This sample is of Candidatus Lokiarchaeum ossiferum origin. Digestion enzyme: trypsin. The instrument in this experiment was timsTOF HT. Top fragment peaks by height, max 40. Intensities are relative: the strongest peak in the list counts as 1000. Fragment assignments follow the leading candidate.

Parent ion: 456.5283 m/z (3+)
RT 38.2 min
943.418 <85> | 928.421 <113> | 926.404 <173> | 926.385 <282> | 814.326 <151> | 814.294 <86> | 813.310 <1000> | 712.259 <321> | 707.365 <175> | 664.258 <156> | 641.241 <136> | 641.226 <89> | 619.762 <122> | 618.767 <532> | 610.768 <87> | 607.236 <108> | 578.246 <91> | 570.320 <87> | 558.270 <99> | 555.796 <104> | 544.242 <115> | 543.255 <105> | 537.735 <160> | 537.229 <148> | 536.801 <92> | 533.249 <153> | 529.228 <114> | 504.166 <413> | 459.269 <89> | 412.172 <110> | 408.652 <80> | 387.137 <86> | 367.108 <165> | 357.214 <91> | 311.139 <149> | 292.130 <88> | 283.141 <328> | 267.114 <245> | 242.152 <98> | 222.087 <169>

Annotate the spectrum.
y3 (367.108), y4 (504.166), y5 (641.226), y6 (712.259), y7 (813.310), y8 (926.404), y9(2+) (537.229), y10(2+) (618.767), a2 (267.114), int. YF-CO (283.141), int. YF (311.139), y9(2+)+i (537.735)

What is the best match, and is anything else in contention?
MYFLTAHHC(cam)GM
Confidence: confident, 99%
Alternative assignments: none close

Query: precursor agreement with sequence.
A theoretical m/z of 456.5280 puts the error at +0.7 ppm.